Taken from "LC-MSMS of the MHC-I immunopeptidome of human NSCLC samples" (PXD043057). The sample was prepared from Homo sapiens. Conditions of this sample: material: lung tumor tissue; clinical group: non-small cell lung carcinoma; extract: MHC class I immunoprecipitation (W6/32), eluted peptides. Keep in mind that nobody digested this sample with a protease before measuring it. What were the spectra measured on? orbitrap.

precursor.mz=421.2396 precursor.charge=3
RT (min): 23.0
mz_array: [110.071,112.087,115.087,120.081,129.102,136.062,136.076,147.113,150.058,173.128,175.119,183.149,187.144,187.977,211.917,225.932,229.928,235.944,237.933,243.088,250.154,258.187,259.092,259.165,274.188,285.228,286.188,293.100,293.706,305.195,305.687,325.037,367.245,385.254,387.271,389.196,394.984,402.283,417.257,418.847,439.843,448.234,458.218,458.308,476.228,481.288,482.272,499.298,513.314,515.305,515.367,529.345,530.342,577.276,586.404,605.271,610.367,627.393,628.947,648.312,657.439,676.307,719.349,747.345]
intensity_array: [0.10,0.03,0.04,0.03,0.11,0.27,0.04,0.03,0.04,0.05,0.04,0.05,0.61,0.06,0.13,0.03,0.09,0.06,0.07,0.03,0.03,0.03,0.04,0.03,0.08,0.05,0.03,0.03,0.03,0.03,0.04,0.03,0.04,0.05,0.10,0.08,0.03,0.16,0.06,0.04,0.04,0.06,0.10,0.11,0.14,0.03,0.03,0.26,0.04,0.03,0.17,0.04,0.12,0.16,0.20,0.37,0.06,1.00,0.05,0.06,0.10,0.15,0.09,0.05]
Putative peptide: RTMSEAALVRK, probability 0.99
Elemental formula: C52H96N18O16S | Backbone bonds with an ion: 7 of 10 | From protein: Ras association domain-containing protein 6 (RASSF6, Q6ZTQ3) | Taxon: Homo sapiens
Peak identities: immonium R-NH3 = 112.09, y1-H2O = 129.10, y1 = 147.11, y4++ = 258.19, y2-NH3 = 286.19, y5++ = 293.71, y3-NH3 = 385.25, b3 = 389.20, y3 = 402.28, a4 = 448.23, b4-H2O = 458.22, b4 = 476.23, y4 = 515.37, a5 = 577.28, y5 = 586.40, b5 = 605.27, a6 = 648.31, y6 = 657.44, b6 = 676.31, a7 = 719.35, b7 = 747.35